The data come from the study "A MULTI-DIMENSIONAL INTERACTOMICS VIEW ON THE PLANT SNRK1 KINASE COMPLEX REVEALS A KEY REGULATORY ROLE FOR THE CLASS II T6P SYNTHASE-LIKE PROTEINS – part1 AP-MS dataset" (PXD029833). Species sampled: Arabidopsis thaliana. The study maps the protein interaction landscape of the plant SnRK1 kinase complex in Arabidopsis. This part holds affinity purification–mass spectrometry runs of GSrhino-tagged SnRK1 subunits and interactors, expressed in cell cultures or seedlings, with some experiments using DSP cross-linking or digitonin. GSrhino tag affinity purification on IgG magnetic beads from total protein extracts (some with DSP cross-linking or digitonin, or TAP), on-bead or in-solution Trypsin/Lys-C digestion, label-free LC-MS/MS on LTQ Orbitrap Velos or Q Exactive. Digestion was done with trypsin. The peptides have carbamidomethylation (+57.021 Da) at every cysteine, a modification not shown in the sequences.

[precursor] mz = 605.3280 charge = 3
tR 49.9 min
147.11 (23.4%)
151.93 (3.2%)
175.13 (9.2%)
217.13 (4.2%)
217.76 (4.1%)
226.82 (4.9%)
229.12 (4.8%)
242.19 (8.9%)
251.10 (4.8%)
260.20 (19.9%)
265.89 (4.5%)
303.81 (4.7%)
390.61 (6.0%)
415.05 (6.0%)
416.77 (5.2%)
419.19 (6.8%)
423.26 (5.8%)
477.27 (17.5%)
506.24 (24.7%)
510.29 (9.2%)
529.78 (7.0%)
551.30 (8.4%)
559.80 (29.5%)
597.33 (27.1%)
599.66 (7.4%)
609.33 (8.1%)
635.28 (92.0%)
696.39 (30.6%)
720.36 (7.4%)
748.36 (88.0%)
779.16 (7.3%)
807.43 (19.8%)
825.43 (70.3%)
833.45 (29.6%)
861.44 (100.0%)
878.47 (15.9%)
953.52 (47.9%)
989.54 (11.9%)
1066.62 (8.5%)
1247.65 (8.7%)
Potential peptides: {"ARYDEIIKEVSSYLK": "very strong"}
Chemical formula: C82H132N20O26 | Matched intensity: 85% | Bond coverage: 11 of 14 | Order taken from the database: A1-D4
Peak assignments: y1 +K at 147.11; y2 +L at 260.20; y3 +Y at 423.26; y4 +S at 510.29; y5 +S at 597.33; y6 +V at 696.39; y7 +E at 825.43; y8 +K at 953.52; y8++ at 477.27; y9 +I at 1066.62; b4 at 506.24; b5 +E at 635.28; b6 +I at 748.36; b7 +I at 861.44; b8 +K at 989.54; b9++ +E at 559.80; b10++ +V at 609.33; y2-H2O at 242.19; y7-H2O at 807.43; a7 at 833.45; precursor-NH3+++ at 599.66; internal SY at 251.10